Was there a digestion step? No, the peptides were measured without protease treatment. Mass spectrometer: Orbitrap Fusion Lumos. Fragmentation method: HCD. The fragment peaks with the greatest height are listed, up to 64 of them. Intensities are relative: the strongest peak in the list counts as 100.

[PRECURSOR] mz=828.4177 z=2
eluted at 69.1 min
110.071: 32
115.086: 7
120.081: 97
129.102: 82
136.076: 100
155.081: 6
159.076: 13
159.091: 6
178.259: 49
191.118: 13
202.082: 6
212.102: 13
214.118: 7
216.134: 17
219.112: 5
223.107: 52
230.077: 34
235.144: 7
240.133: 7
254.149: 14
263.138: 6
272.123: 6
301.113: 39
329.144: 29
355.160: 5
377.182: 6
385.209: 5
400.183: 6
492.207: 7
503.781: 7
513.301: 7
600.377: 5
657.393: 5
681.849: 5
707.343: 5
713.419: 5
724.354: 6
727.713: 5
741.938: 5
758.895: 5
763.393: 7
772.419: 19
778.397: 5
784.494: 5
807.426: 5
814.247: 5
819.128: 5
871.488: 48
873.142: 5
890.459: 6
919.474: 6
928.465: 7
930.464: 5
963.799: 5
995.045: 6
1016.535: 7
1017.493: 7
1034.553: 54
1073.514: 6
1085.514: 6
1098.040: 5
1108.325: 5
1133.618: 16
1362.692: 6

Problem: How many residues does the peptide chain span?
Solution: Its length is 16 residues.

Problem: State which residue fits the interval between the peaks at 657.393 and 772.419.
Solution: The gap amounts to 115.026; the matching residue is aspartate (D) at residue mass 115.027.

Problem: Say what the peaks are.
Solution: Imm-F = 120.08, Imm-Y = 136.08, b2 = 159.08, int. AF-CO = 191.12, int. ND-CO = 202.08, int. VN = 214.12, int. SK = 216.13, int. AF = 219.11, y2 = 223.11, int. ND = 230.08, int. VY-CO = 235.14, b3-H2O = 254.15, int. VY = 263.14, int. GDV = 272.12, int. NDA = 301.11, int. VND = 329.14, int. YVN = 377.18, int. LGDV = 385.21, int. VNDA = 400.18, int. YVND = 492.21, b6 = 600.38, b7 = 657.39, b13^2+ = 681.85, b8 = 772.42, b9 = 871.49, b10-H2O = 1016.54, b10 = 1034.55, b11 = 1133.62, b13 = 1362.69

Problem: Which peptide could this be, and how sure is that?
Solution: ASLSKLGDVYVNDAFG
Conf.: high, 99%

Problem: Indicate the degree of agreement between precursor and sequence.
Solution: Calc. m/z 828.4174, error +0.4 ppm.

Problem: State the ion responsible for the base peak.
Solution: At m/z 136.076 the ion is Imm-Y, which denotes the immonium ion of tyrosine.

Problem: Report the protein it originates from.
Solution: Phosphoglycerate kinase 1 (PGK1, P00558), residues 152 to 167 (other genes whose proteins hold it: 1).

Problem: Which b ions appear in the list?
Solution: b2, b6, b7, b8, b9, b10, b11 and b13.